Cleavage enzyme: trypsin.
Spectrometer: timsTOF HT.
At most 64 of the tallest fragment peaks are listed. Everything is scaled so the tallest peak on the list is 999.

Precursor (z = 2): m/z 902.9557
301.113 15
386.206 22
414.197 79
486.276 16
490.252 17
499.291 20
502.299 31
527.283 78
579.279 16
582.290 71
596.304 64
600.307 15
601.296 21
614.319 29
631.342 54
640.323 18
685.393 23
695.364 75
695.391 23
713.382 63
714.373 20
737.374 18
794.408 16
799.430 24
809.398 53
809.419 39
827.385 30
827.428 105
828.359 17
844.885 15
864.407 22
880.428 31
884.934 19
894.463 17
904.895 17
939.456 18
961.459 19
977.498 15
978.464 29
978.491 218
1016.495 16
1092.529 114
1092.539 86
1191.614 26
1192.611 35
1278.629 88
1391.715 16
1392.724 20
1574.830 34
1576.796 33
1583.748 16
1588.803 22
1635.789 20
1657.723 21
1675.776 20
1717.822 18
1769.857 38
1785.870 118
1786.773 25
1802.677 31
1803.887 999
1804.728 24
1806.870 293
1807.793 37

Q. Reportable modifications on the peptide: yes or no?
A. No, none.

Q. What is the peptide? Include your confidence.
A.
- IDGQLSVNPSYENLQK [confident, 99%]

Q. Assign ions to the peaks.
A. {"int DGQ": 301.113, "a(4)+": 386.206, "b(4)+": 414.197, "a(5)+": 499.291, "y(4)+": 502.299, "b(5)+": 527.283, "y(10)++": 596.304, "b(6)+": 614.319, "y(5)+": 631.342, "a(7)+": 685.393, "b(7)-H2O+": 695.364, "b(7)+": 713.382, "y(6)+": 794.408, "a(8)+": 799.430, "b(8)-H2O+": 809.419, "b(8)+": 827.428, "y(7)-NH3+": 864.407, "y(8)-NH3+": 961.459, "y(8)+": 978.491, "y(9)+": 1092.529, "y(10)+": 1191.614, "y(10)+ isotope": 1192.611, "y(11)+": 1278.629, "y(12)+": 1391.715, "y(12)+ isotope": 1392.724, "y(14)+": 1576.796}

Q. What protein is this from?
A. Polyribonucleotide nucleotidyltransferase (pnp, A0A3M7TIS5), residues 160 to 175.

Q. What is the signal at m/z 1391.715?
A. The signal at m/z 1391.715 is annotated y(12)+: the last 12 residues (LSVNPSYENLQK), charge 1+.

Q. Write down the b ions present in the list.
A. b4, b5, b6, b7 and b8.